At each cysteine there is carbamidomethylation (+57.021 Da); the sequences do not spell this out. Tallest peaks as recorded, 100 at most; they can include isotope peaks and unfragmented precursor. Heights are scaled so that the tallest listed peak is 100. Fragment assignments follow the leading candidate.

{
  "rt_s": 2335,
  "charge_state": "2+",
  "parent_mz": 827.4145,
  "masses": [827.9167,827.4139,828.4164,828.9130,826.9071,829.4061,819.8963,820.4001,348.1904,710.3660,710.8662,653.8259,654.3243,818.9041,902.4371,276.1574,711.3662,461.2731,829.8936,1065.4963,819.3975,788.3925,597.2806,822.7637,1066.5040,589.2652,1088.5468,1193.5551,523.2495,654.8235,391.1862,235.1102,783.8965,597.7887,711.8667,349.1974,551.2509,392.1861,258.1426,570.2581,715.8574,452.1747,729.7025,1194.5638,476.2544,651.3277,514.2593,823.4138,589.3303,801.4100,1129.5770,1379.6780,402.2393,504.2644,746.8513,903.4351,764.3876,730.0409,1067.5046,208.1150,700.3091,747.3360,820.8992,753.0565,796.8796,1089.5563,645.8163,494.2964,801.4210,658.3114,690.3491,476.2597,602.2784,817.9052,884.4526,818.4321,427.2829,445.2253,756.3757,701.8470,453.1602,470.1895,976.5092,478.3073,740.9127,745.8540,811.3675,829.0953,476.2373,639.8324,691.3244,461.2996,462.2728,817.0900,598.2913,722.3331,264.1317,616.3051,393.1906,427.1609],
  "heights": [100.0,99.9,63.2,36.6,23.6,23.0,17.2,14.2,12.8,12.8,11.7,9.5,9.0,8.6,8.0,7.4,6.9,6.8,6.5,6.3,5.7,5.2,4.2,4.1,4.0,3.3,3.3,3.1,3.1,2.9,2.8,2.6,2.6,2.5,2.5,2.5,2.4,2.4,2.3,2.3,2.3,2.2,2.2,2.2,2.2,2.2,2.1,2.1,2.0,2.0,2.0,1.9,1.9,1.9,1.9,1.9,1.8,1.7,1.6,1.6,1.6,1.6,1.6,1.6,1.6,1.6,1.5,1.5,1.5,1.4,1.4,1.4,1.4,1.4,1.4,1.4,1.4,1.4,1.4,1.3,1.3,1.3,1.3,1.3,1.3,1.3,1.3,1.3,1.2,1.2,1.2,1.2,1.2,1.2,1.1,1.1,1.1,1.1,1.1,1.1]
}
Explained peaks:
mz,ion
235.1102,b2
258.1426,y2-H2O
276.1574,y2
348.1904,b3
349.1974,b3 iso1
391.1862,y3
461.2731,b4
462.2728,b4 iso1
504.2644,y4
589.3303,b5
597.2806,y9++
651.3277,y5
653.8259,y10++
654.3243,y10++ iso1
654.8235,y10++ iso2
701.8470,y11-NH3++
710.3660,y11++
710.8662,y11++ iso1
711.3662,y11++ iso2
711.8667,y11++ iso3
745.8540,b12-NH3++
783.8965,y12++
788.3925,y6
818.9041,precursor-NH3++
827.4139,precursor++
827.9167,precursor++ iso1
828.4164,precursor++ iso2
828.9130,precursor++ iso3
902.4371,y7
903.4351,y7 iso1
1065.4963,y8
1066.5040,y8 iso1
1067.5046,y8 iso2
1193.5551,y9
1194.5638,y9 iso1
Best candidate: SFLLQYNHFLDEK
Match probability: 99%
Modifications: none; Formula: C78H112N18O22; Theoretical neutral mass: 1652.8199 Da; Mass error: -3.3 ppm; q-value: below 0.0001; Measured neutral mass: 1652.814 Da; Residues whose order the peaks leave open: E12-K13

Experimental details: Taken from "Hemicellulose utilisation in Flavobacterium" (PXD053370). The sample under study is from Flavobacterium sp. F52. The sample: strain: DSM2064 (UW101); material: whole cells; medium: minimal A medium with xyloglucan. The proteins had been digested by trypsin. The data come from Orbitrap Fusion.